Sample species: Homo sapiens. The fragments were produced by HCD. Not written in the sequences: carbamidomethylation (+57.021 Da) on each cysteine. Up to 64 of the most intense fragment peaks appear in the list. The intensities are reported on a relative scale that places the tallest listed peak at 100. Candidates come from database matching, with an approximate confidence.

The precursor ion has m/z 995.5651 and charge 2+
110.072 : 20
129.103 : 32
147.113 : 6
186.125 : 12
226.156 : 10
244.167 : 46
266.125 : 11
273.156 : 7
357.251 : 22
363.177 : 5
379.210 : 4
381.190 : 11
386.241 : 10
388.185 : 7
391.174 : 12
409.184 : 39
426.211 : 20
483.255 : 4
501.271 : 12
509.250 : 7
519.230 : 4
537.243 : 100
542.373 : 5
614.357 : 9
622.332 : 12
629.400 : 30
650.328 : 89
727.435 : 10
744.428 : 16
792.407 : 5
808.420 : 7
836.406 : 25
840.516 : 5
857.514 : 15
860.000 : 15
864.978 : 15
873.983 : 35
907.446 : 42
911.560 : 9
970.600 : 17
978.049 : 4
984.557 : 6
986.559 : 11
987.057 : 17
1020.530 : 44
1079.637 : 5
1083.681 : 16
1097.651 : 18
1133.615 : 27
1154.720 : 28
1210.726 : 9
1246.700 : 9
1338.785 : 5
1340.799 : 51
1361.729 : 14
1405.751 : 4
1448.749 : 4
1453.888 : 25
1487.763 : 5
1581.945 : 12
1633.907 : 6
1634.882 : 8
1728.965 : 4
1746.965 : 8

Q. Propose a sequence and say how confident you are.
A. (+42.01)-AGTHQIWALLLDSGKLPK
Confidence: 99%

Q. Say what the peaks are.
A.
537.243 b5
650.328 b6
1340.799 y12
244.167 y2
1020.530 b9
907.446 b8
409.184 b4
873.983 b16²⁺
129.103 y1-H2O
629.400 y6
1154.720 y11
1133.615 b10
836.406 b7
1453.888 y13
357.251 y3
110.072 Imm-H
987.057 p-NH3²⁺
970.600 y9
1083.681 y10
744.428 y7
860.000 y15²⁺
864.978 b16-H2O²⁺
857.514 y8
1361.729 b12
1581.945 y14
391.174 b4-H2O
186.125 GK internal
622.332 a6
986.559 p-H2O²⁺
381.190 a4
266.125 HQ internal
386.241 SGKL internal
226.156 y2-H2O
1246.700 b11
1746.965 b16
509.250 a5
273.156 SGK internal
388.185 DSGK internal
147.113 y1
542.373 y5
1487.763 b14-H2O
1448.749 b13
519.230 b5-H2O
1728.965 b16-H2O
379.210 HQI internal

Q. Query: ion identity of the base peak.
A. m/z 537.243, ion b5, the first 5 residues (AGTHQ), charge 1+.

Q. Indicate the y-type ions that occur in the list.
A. y1, y2, y3, y5, y6, y7, y8, y9, y10, y11, y12, y13, y14 and y15.

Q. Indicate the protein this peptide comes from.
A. NHL repeat-containing protein 2 (NHLRC2, Q8NBF2), residues 361 to 378.

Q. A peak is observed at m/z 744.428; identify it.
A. The signal at m/z 744.428 corresponds to y7, namely the last 7 residues (DSGKLPK), charge 1+.